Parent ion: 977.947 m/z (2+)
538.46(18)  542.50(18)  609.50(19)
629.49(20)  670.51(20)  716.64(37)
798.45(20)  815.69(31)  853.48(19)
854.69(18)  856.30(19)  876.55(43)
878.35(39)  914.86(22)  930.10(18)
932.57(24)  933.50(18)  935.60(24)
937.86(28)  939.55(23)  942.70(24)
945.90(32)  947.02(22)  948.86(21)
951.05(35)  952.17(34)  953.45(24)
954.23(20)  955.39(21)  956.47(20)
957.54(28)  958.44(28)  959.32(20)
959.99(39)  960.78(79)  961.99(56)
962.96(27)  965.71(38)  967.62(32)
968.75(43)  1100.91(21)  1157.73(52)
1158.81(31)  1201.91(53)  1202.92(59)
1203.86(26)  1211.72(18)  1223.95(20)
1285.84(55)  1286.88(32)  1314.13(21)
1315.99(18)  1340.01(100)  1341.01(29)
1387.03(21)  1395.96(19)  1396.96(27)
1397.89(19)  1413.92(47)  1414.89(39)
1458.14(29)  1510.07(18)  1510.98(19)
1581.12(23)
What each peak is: 1285.84 y10, 1157.73 y9, 1413.92 y11, 968.75 prec-H2O^2, 1414.89 y11+i, 878.35 y14^2, 967.62 y8, 1286.88 y10+i, 1158.81 y9+i, 798.45 b7, 670.51 b6, 609.50 y5, 853.48 y7, 538.46 y4, 542.50 b5
Best match: EALDIQQW[Trp->Kynurenin]NDEAYEAR
Confidence: 0.85
PTMs: oxidation to kynurenine on W8; Theoretical neutral mass: 1953.8704 Da; Share of listed intensity explained: 25%; Cleavages seen: 8 of 15; Neutral mass: 1953.879 Da; Residues the ladder does not order: E1-A2, L3-I5, D10-E11, Y13-R16

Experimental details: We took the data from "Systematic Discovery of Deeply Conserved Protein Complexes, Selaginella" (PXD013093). Sample source (organism): Selaginella moellendorffii. Digestion enzyme: trypsin. Spectrometer: Orbitrap Fusion Lumos. Fragment masses are of low resolution, good to about 0.5 m/z.